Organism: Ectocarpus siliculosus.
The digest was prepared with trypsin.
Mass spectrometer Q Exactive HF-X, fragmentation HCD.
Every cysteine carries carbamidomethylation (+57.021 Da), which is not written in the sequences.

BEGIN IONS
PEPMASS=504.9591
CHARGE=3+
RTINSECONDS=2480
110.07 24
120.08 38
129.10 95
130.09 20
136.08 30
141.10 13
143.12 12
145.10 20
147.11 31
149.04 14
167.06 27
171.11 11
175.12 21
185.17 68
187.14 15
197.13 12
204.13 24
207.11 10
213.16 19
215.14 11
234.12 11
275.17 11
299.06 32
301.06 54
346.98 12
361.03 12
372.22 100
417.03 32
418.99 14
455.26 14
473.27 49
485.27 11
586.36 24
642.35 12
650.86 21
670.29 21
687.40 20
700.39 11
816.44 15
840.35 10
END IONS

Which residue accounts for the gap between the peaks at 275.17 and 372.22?
Measured gap 97.05 versus residue mass 97.05: a match to proline (P).

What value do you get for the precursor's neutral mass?
It comes to 1511.855 Da, via (m/z − 1.00728) × 3.

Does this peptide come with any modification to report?
The answer is no.

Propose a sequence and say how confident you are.
LVKEVQETLTPAGK (high)

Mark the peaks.
129.10  y1-H2O
130.09  y1-NH3
147.11  y1
185.17  a2
187.14  internal-TL-CO
197.13  internal-TL-H2O
204.13  y2
213.16  b2
215.14  internal-TL
275.17  y3
372.22  y4
455.26  y5-H2O
473.27  y5
485.27  internal-KEVQ
586.36  y6
642.35  y12-NH3++
650.86  y12++
687.40  y7
816.44  y8

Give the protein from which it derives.
Core Histone H2A/H2B/H3 domain-containing protein (Esi_0033_0106, D7FXM0), residues 75 to 88.

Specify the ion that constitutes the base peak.
The identity of the m/z 372.22 peak is y4: the last 4 residues (PAGK), charge 1+.